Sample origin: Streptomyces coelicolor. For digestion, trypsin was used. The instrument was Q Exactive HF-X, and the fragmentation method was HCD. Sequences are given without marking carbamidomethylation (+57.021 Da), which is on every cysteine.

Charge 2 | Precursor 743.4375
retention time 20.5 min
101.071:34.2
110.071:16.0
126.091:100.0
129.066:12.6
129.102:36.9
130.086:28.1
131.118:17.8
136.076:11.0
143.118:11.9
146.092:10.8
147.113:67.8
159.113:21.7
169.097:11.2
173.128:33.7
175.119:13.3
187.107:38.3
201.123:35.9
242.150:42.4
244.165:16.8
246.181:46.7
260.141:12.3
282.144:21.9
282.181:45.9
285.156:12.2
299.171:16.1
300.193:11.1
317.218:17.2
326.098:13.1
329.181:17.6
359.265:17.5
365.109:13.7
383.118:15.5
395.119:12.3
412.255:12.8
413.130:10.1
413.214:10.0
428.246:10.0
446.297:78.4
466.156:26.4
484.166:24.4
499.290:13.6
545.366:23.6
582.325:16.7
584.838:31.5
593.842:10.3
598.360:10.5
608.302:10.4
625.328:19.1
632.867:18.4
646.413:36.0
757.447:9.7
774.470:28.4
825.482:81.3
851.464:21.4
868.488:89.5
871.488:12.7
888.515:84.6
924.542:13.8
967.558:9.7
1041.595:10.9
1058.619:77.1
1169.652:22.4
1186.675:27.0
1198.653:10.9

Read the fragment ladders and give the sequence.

With m/z 743.4375 and charge 2+, the precursor has a neutral mass of 1484.860 Da.

y ions in order from the C-terminus, measured from water plus a proton (19.018):
y1 147.113: +128.095 = K
y2 246.181: +99.068 = V
y3 359.265: +113.084 = L/I
y4 446.297: +87.032 = S
y5 545.366: +99.069 = V
y6 646.413: +101.047 = T
y7 774.470: +128.057 = Q
y8 888.515: +114.045 = N
y? 1058.619: +170.104 = possibly A + V, or G + L/I (order not shown)
y? 1186.675: +128.056 = Q
Difference between MH+ and the last y ion: 299.19 = a gap (residues unknown)

From a start of one proton (1.007), the b ions read from the N-terminal end:
b2 187.107: +186.100 = possibly S + V (order not shown)
b3 300.193: +113.086 = L/I
b4 428.246: +128.053 = Q
b? 598.360: +170.114 = possibly A + V, or G + L/I (order not shown)

Combined: <gap 186.100>LQ<gap 170.114>NQTVSLVK. These steps give only the mass of each gap. Mass does not tell L from I, so L stands for either.

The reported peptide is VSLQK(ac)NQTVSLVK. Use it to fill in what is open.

186.100: VS, 186.100 by calculation
170.114: K(ac), 170.106 by calculation
Peptide mass: 1484.856 Da (calculated).

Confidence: 99%
Ions assigned: y1 (147.113), y2 (246.181), y3 (359.265), y4 (446.297), y5 (545.366), y6 (646.413), y7 (774.470), y8 (888.515), y9 (1058.619), y10 (1186.675), y10^2 (593.842), b2 (187.107), b3 (300.193), b4 (428.246), b5 (598.360), y1-H2O (129.102), y1-NH3 (130.086), y7-NH3 (757.447), y8-NH3 (871.488), y9-NH3 (1041.595), y10-NH3 (1169.652), y10-H2O^2 (584.838), b2-H2O (169.097), b3-H2O (282.181), a2 (159.113), int SL-CO (173.128), int SL (201.123), int LQ (242.150), int K(ac)N (285.156), int QK(ac) (299.171), int SLQ (329.181), int LQK(ac) (412.255), int QK(ac)N (413.214), int SLQK(ac) (499.290), Imm-Q (101.071), Imm-K(ac)-NH3 (126.091), Imm-K(ac) (143.118)